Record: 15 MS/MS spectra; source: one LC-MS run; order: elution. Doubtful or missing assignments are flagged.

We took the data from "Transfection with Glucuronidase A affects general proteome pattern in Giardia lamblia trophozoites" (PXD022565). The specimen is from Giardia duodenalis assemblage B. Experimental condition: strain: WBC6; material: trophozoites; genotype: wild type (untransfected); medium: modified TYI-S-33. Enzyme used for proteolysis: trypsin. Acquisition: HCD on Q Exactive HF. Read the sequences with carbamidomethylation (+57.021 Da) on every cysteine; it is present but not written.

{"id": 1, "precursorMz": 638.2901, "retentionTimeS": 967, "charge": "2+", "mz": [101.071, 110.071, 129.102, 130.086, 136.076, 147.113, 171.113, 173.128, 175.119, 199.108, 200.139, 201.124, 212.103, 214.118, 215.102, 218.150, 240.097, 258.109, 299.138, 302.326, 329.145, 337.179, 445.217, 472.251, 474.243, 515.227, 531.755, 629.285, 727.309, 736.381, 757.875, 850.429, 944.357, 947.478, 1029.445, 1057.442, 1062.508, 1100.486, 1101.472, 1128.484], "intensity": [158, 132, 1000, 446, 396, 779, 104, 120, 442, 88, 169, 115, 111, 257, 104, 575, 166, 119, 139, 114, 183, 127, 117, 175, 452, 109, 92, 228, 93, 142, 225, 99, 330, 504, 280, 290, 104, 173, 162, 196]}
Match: YYRDECGLAK at M+1 (prob. 0.65)
Peak annotations:
y1: 147.113
y2: 218.150
b5: 727.309
b7: 944.357
b8: 1057.442
b9: 1128.484
y1-H2O: 129.102
y1-NH3: 130.086
y2-H2O: 200.139
y2-NH3: 201.124
a2: 299.138
a8: 1029.445
a9: 1100.486
precursor-NH3²⁺: 629.285
imm(Y): 136.076

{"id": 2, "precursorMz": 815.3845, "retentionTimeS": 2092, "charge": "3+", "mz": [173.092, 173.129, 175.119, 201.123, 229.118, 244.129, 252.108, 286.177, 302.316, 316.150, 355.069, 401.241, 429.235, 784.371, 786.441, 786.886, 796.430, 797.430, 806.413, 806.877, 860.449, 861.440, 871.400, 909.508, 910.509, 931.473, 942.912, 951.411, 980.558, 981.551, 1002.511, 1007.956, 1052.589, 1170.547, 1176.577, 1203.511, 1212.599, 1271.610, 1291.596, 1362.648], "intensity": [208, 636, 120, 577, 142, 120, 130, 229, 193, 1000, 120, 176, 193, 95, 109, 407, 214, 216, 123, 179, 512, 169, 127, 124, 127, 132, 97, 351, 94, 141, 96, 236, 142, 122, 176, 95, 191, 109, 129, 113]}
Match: SLDILCESYADSSAAPSKENASK at M+1 (prob. 0.99)
PTMs: only the fixed ones | Calculated mass: 2442.1220 Da
Peak annotations:
y8: 860.449
y9: 931.473
y10: 1002.511
y12: 1176.577
y13: 1291.596
y14: 1362.648
y16²⁺: 806.877
y17²⁺: 871.400
y18²⁺: 951.411
y19²⁺: 1007.956
b2: 201.123
b3: 316.150
b4: 429.235
y18-NH3²⁺: 942.912
a2: 173.129
a4: 401.241
internal LD: 229.118

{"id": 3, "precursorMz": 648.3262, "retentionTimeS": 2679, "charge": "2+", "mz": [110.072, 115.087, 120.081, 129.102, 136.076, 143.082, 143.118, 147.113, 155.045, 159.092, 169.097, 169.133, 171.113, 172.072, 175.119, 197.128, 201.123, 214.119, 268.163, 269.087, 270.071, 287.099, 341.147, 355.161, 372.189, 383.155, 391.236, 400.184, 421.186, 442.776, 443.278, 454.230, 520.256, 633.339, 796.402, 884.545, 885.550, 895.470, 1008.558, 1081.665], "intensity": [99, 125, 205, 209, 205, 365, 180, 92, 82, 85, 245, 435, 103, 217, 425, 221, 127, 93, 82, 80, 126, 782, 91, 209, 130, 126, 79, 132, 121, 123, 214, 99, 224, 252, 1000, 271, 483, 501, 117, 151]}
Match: GNDLVYIVMDR at M+1 (prob. 0.99)
PTMs: none | Calculated mass: 1293.6387 Da
Peak annotations:
y1: 175.119
y3: 421.186
y4: 520.256
y5: 633.339
y6: 796.402
y7: 895.470
y8: 1008.558
b2: 172.072
b3: 287.099
b4: 400.184
b2-NH3: 155.045
b3-H2O: 269.087
b3-NH3: 270.071
b4-NH3: 383.155
a4: 372.189
imm(Y): 136.076

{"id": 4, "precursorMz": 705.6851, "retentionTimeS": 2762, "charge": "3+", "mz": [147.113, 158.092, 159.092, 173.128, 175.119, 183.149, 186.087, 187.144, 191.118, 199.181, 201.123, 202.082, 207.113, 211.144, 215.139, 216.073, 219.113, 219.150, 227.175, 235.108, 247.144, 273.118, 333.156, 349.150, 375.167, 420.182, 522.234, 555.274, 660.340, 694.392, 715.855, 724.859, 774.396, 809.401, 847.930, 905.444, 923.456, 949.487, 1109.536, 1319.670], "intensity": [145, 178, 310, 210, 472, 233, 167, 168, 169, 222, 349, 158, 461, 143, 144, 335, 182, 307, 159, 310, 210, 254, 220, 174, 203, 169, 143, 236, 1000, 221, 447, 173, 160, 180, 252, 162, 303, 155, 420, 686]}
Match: FSNAFVEPIWNDKYIDR at M+1 (prob. 0.99)
PTMs: none | Calculated mass: 2113.0269 Da
Peak annotations:
y1: 175.119
y5: 694.392
y7: 923.456
y8: 1109.536
y8²⁺: 555.274
y10: 1319.670
y10²⁺: 660.340
y11²⁺: 724.859
y12²⁺: 774.396
y13²⁺: 847.930
b2: 235.108
b3: 349.150
y1-NH3: 158.092
y2-NH3: 273.118
y7-H2O: 905.444
y11-H2O²⁺: 715.855
a2: 207.113
internal PI-CO: 183.149
internal NA: 186.087
internal AF-CO: 191.118
internal SN: 202.082
internal PI: 211.144
internal AF: 219.113
internal FV-CO: 219.150
internal FV: 247.144
internal NAF: 333.156
imm(W): 159.092

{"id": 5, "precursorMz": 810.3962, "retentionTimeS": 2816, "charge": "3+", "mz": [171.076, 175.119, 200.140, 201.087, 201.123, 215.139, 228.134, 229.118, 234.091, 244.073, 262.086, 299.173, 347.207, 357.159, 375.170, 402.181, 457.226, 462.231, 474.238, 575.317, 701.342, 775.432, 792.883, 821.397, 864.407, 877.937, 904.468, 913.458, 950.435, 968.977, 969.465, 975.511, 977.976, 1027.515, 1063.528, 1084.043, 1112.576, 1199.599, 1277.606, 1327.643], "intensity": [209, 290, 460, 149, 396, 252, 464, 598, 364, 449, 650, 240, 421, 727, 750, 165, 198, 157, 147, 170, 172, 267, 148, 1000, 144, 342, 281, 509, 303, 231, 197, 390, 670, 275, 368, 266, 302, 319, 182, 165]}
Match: CTLVEALGEQQSHAESILDATR at M+1 (prob. 0.99)
PTMs: only the fixed ones | Calculated mass: 2427.1700 Da
Peak annotations:
y1: 175.119
y3: 347.207
y4: 462.231
y5: 575.317
y7: 775.432
y8: 904.468
y9: 975.511
y10: 1112.576
y11: 1199.599
y14²⁺: 792.883
y15²⁺: 821.397
y16²⁺: 877.937
y17²⁺: 913.458
y18²⁺: 977.976
y19²⁺: 1027.515
y20²⁺: 1084.043
b2: 262.086
b3: 375.170
b4: 474.238
y18-H2O²⁺: 968.977
y18-NH3²⁺: 969.465
b2-H2O: 244.073
b3-H2O: 357.159
a2: 234.091
internal EA: 201.087
internal SI: 201.123
internal TL: 215.139
internal VE: 229.118

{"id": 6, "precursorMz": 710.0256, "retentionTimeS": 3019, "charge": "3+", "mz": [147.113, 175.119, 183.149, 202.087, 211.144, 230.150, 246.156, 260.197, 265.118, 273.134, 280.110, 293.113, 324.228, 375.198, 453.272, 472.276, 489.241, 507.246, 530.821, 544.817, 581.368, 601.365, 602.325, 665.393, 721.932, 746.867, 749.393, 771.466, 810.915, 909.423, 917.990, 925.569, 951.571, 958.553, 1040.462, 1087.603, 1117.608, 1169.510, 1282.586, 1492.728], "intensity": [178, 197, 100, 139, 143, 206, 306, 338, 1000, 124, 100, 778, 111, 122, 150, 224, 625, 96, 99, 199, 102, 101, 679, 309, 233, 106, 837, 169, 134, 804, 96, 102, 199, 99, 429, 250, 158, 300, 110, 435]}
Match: YELTKPLLEMCFLNEAR at M+1 (prob. 0.99)
PTMs: only the fixed ones | Calculated mass: 2126.0540 Da
Peak annotations:
y1: 175.119
y2: 246.156
y3: 375.198
y4: 489.241
y5: 602.325
y6: 749.393
y7: 909.423
y8: 1040.462
y9: 1169.510
y10: 1282.586
y12: 1492.728
y12²⁺: 746.867
y13²⁺: 810.915
b2: 293.113
b4: 507.246
b8: 958.553
b9: 1087.603
a2: 265.118
internal PL-CO: 183.149
internal PL: 211.144
internal TK: 230.150
internal PLL: 324.228
internal PLLE: 453.272
internal ELTK: 472.276

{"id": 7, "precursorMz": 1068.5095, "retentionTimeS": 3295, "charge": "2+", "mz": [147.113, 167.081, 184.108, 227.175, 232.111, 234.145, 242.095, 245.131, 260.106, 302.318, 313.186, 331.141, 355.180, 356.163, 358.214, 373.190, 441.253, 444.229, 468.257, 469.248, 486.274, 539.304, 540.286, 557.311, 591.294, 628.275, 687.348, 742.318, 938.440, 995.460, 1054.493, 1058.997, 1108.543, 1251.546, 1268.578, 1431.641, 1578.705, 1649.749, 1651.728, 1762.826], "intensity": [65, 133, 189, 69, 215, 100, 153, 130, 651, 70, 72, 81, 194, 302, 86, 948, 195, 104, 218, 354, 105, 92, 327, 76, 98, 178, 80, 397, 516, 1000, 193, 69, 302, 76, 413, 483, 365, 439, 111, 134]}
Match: QMLIAFYCLGPVNCSFSK at M+1 (prob. 0.99)
PTMs: only the fixed ones | Calculated mass: 2134.0050 Da
Peak annotations:
y1: 147.113
y2: 234.145
y5: 628.275
y6: 742.318
y8: 938.440
y9: 995.460
y10: 1108.543
y11: 1268.578
y12: 1431.641
y13: 1578.705
y14: 1649.749
y15: 1762.826
b2: 260.106
b3: 373.190
b4: 486.274
b5: 557.311
y11-NH3: 1251.546
b2-H2O: 242.095
b3-H2O: 355.180
b3-NH3: 356.163
b4-NH3: 469.248
b5-H2O: 539.304
b5-NH3: 540.286
b6-NH3: 687.348
a2: 232.111
precursor-H2O²⁺: 1058.997
internal LI: 227.175
internal ML: 245.131
internal CLG: 331.141
internal MLI: 358.214

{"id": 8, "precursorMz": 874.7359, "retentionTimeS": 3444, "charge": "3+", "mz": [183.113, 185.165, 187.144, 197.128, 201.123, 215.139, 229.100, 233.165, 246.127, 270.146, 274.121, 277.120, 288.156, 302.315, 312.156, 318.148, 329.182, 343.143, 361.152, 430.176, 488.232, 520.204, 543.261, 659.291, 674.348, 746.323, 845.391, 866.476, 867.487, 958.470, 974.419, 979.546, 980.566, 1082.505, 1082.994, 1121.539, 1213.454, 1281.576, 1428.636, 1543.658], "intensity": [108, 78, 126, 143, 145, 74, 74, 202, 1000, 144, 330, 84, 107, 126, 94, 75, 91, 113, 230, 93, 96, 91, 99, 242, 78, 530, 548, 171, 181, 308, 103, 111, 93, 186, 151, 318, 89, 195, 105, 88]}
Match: CLSSLIFEQDFCYIVSGCGTHK at M+1 (prob. 0.99)
PTMs: only the fixed ones | Calculated mass: 2620.1760 Da
Peak annotations:
y6: 659.291
y7: 746.323
y8: 845.391
y9: 958.470
y10: 1121.539
y11: 1281.576
y12: 1428.636
y13: 1543.658
y16²⁺: 974.419
b2: 274.121
b3: 361.152
b6: 674.348
b3-H2O: 343.143
b4-H2O: 430.176
b5-H2O: 543.261
a2: 246.127
internal LS-H2O: 183.113
internal LS: 201.123
internal LSS-H2O: 270.146
internal FE: 277.120
internal LSS: 288.156
internal FEQD: 520.204

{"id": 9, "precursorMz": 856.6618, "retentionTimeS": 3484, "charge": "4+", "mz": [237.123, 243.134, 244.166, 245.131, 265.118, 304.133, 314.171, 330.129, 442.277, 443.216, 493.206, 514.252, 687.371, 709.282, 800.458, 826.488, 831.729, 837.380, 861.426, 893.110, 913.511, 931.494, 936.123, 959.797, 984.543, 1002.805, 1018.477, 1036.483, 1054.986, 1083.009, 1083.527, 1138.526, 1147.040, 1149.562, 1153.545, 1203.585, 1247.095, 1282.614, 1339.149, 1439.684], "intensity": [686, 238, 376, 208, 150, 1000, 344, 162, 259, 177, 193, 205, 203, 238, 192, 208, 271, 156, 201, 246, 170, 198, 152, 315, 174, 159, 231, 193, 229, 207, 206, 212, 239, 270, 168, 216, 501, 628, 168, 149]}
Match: IMEVTGRPTPEDIEATESPFASMMLDSLQPK at M+3 (prob. 0.60)
Peak annotations:
y2: 244.166
y6: 687.371
y7: 800.458
y8: 931.494
y10: 1149.562
b2: 245.131
y11-NH3: 1203.585
b19-H2O²⁺: 1018.477

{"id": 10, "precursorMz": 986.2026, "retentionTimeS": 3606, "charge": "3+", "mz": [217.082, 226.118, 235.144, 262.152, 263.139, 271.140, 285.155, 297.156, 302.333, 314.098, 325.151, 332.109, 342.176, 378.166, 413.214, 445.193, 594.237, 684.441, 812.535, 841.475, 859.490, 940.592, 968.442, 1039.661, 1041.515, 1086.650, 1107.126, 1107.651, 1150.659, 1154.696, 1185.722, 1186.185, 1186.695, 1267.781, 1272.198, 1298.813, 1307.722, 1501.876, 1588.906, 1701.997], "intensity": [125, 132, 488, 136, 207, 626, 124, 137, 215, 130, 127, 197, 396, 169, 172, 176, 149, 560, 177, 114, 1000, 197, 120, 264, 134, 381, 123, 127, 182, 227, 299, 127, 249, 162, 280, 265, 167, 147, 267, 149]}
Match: AAQAAGDASAALQQLSSFIDVQKPILVSR at M+1 (prob. 0.99)
PTMs: none | Calculated mass: 2954.5825 Da
Peak annotations:
y2: 262.152
y6: 684.441
y7: 812.535
y8: 940.592
y9: 1039.661
y10: 1154.696
y11: 1267.781
y13: 1501.876
y14: 1588.906
y15: 1701.997
y20²⁺: 1107.126
y21²⁺: 1150.659
y22²⁺: 1186.185
y24²⁺: 1272.198
y25²⁺: 1307.722
b3: 271.140
b4: 342.176
b5: 413.214
b4-NH3: 325.151
y22²⁺+i: 1186.695

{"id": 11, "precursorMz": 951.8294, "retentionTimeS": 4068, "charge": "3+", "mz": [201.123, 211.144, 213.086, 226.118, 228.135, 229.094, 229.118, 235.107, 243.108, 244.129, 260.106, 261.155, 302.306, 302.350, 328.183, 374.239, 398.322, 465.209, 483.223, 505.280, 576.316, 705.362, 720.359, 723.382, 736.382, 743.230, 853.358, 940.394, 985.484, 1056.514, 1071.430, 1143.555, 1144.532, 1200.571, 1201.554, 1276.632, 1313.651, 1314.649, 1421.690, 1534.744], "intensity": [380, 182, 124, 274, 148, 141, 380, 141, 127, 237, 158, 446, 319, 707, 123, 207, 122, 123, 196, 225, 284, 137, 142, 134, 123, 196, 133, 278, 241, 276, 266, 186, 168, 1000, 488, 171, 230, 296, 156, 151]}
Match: GTNNINQLDKIVEVLGSADFFAMINK at M+2 (prob. 0.85)
PTMs: none | Calculated mass: 2850.4586 Da
Peak annotations:
y2: 261.155
y3: 374.239
y4: 505.280
y5: 576.316
y6: 723.382
y8: 985.484
y9: 1056.514
y10: 1143.555
y11: 1200.571
y12: 1313.651
y2-NH3: 244.129
b5-NH3: 483.223
internal VEV: 328.183
y12+i: 1314.649

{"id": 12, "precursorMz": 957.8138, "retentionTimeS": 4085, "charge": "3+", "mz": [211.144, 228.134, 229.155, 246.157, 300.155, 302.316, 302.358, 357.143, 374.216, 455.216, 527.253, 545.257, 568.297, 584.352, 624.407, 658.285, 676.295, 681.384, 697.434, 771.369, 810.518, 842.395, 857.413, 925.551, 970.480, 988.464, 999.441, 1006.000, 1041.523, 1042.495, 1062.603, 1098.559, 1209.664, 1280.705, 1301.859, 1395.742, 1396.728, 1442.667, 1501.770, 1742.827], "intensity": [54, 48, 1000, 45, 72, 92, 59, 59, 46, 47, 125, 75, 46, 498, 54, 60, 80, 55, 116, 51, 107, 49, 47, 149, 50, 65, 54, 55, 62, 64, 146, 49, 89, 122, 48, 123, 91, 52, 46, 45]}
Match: DGTTGLMLAAMANDIDAFHDLLPIQAR at M+1 (prob. 0.99)
PTMs: none | Calculated mass: 2869.4102 Da
Peak annotations:
y2: 246.157
y3: 374.216
y5: 584.352
y6: 697.434
y7: 810.518
y8: 925.551
y9: 1062.603
y10: 1209.664
y11: 1280.705
y12: 1395.742
y17²⁺: 970.480
y18²⁺: 1006.000
y19²⁺: 1041.523
b6: 545.257
b7: 676.295
b4-H2O: 357.143
b6-H2O: 527.253
b7-H2O: 658.285
b8-H2O: 771.369
b9-H2O: 842.395
internal LP: 211.144
internal IDA: 300.155

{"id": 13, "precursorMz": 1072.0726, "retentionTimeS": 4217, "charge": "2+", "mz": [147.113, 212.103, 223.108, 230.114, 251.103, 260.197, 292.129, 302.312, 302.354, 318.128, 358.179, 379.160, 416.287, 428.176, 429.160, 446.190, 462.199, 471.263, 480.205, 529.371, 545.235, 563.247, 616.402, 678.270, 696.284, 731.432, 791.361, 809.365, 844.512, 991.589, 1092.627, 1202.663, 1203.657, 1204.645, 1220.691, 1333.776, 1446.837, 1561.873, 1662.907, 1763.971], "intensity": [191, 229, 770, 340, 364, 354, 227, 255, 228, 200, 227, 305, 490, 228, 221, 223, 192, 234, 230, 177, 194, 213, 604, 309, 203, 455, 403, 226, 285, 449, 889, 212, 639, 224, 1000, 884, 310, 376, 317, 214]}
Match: SYQTTDLIQTFIDSLGVLK at M+1 (prob. 0.99)
PTMs: none | Calculated mass: 2141.1256 Da
Peak annotations:
y1: 147.113
y2: 260.197
y4: 416.287
y5: 529.371
y6: 616.402
y7: 731.432
y8: 844.512
y9: 991.589
y10: 1092.627
y11: 1220.691
y12: 1333.776
y13: 1446.837
y14: 1561.873
y15: 1662.907
y16: 1763.971
b2: 251.103
b3: 379.160
b4: 480.205
b6: 696.284
b7: 809.365
y11-H2O: 1202.663
y11-NH3: 1203.657
b4-H2O: 462.199
b5-H2O: 563.247
b6-H2O: 678.270
b7-H2O: 791.361
a2: 223.108
internal QT-H2O: 212.103
internal QT: 230.114
internal YQ: 292.129
internal TTD: 318.128
internal QTTD: 446.190

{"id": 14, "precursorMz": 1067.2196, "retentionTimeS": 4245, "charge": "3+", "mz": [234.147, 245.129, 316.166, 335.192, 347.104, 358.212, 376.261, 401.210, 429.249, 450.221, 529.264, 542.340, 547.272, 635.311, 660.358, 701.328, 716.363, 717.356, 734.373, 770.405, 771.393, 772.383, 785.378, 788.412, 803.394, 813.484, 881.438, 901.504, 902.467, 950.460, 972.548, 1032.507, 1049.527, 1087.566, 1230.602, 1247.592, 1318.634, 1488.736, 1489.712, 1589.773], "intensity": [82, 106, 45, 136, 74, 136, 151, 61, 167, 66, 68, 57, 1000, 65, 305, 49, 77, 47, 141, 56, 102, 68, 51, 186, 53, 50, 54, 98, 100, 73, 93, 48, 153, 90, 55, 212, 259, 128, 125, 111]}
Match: LATDSFVFSVPFLAITGIACDAIQLPDTSK at M+2 (prob. 0.99)
PTMs: only the fixed ones | Calculated mass: 3196.6366 Da
Peak annotations:
y2: 234.147
y3: 335.192
y4: 450.221
y5: 547.272
y6: 660.358
y7: 788.412
y8: 901.504
y9: 972.548
y10: 1087.566
y11: 1247.592
y12: 1318.634
y13²⁺: 716.363
y14: 1488.736
y15: 1589.773
b4: 401.210
b6: 635.311
b7: 734.373
b8: 881.438
y5-H2O: 529.264
y7-H2O: 770.405
y7-NH3: 771.393
b9-H2O: 950.460
b10-H2O: 1049.527
internal PF: 245.129
internal ACD: 347.104
internal PFL: 358.212
internal PFLA: 429.249

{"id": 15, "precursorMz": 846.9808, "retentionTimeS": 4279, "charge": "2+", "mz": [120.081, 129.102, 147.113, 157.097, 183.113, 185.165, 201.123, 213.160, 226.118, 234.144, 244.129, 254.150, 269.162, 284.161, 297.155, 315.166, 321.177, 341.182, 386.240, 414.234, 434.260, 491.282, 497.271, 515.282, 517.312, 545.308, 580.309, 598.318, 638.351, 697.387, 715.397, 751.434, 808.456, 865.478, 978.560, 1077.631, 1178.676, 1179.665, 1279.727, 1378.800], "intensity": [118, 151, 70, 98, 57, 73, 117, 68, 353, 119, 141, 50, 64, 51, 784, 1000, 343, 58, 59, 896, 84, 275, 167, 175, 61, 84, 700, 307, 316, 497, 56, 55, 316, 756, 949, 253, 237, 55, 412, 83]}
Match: (carb)-LSAVTTVIGGIFGLSSK (prob. 0.90)
PTMs: carbamylation on the N-terminus | Calculated mass: 1691.9458 Da
Peak annotations:
y1: 147.113
y2: 234.144
y3: 321.177
y4: 434.260
y5: 491.282
y6: 638.351
y7: 751.434
y8: 808.456
y9: 865.478
y10: 978.560
y11: 1077.631
y12: 1178.676
y13: 1279.727
y14: 1378.800
b1: 157.097
b2: 244.129
b3: 315.166
b4: 414.234
b5: 515.282
b7: 715.397
b2-H2O: 226.118
b3-H2O: 297.155
b5-H2O: 497.271
b6-H2O: 598.318
b7-H2O: 697.387
a1: 129.102
a4: 386.240
internal VT-H2O: 183.113
internal VI-CO: 185.165
internal VT: 201.123
internal VI: 213.160
imm(F): 120.081